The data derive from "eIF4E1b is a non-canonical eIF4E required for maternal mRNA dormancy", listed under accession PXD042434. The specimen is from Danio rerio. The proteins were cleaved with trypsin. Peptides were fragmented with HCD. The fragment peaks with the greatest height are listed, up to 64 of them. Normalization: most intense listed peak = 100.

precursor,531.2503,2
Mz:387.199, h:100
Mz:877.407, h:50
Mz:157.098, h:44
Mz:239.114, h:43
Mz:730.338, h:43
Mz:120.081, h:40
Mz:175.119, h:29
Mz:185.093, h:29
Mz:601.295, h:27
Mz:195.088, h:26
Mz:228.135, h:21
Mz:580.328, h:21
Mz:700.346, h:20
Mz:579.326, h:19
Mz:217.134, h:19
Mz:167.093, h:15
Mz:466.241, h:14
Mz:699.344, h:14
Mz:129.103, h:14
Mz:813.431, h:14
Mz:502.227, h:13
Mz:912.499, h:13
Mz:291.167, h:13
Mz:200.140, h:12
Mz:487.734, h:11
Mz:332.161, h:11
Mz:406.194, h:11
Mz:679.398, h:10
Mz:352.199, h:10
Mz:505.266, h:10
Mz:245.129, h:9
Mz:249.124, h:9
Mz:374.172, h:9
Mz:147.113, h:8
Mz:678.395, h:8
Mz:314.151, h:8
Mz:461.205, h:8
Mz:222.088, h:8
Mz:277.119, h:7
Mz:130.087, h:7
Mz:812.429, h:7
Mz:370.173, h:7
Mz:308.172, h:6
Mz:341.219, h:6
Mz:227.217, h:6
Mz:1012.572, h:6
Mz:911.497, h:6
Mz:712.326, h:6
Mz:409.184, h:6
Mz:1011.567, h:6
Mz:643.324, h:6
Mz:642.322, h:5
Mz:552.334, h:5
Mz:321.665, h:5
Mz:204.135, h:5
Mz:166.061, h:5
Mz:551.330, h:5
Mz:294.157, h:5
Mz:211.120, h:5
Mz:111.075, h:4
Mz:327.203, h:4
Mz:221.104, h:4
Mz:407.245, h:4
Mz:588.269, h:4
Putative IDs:
1. SPFEVDPDR (firm)
Chemical formula: C46H68N12O17
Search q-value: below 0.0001
Protein match: Uncharacterized protein LOC571939 precursor (LRBL, A7MBZ3)
Precursor neutral mass: 1060.486 Da
Fragment ions:
Mz:387.199, h:100, assignment:y3
Mz:877.407, h:50, assignment:y7
Mz:157.098, h:44, assignment:a2
Mz:239.114, h:43, assignment:?
Mz:730.338, h:43, assignment:y6
Mz:120.081, h:40, assignment:immonium F
Mz:175.119, h:29, assignment:y1
Mz:185.093, h:29, assignment:b2
Mz:601.295, h:27, assignment:y5
Mz:195.088, h:26, assignment:?
Mz:228.135, h:21, assignment:?
Mz:580.328, h:21, assignment:?
Mz:700.346, h:20, assignment:?
Mz:579.326, h:19, assignment:?
Mz:217.134, h:19, assignment:int PF-CO
Mz:167.093, h:15, assignment:?
Mz:466.241, h:14, assignment:?
Mz:699.344, h:14, assignment:?
Mz:129.103, h:14, assignment:?
Mz:813.431, h:14, assignment:?
Mz:502.227, h:13, assignment:y4
Mz:912.499, h:13, assignment:?
Mz:291.167, h:13, assignment:?
Mz:200.140, h:12, assignment:?
Mz:487.734, h:11, assignment:y8++
Mz:332.161, h:11, assignment:b3
Mz:406.194, h:11, assignment:?
Mz:679.398, h:10, assignment:?
Mz:352.199, h:10, assignment:?
Mz:505.266, h:10, assignment:?
Mz:245.129, h:9, assignment:int PF
Mz:249.124, h:9, assignment:int FE-CO
Mz:374.172, h:9, assignment:int PFE
Mz:147.113, h:8, assignment:?
Mz:678.395, h:8, assignment:?
Mz:314.151, h:8, assignment:b3-H2O
Mz:461.205, h:8, assignment:b4
Mz:222.088, h:8, assignment:?
Mz:277.119, h:7, assignment:int FE
Mz:130.087, h:7, assignment:?
Mz:812.429, h:7, assignment:?
Mz:370.173, h:7, assignment:y3-NH3
Mz:308.172, h:6, assignment:?
Mz:341.219, h:6, assignment:?
Mz:227.217, h:6, assignment:?
Mz:1012.572, h:6, assignment:?
Mz:911.497, h:6, assignment:?
Mz:712.326, h:6, assignment:y6-H2O
Mz:409.184, h:6, assignment:?
Mz:1011.567, h:6, assignment:?
Mz:643.324, h:6, assignment:?
Mz:642.322, h:5, assignment:?
Mz:552.334, h:5, assignment:?
Mz:321.665, h:5, assignment:?
Mz:204.135, h:5, assignment:?
Mz:166.061, h:5, assignment:?
Mz:551.330, h:5, assignment:?
Mz:294.157, h:5, assignment:?
Mz:211.120, h:5, assignment:?
Mz:111.075, h:4, assignment:?
Mz:327.203, h:4, assignment:?
Mz:221.104, h:4, assignment:?
Mz:407.245, h:4, assignment:?
Mz:588.269, h:4, assignment:int PFEVD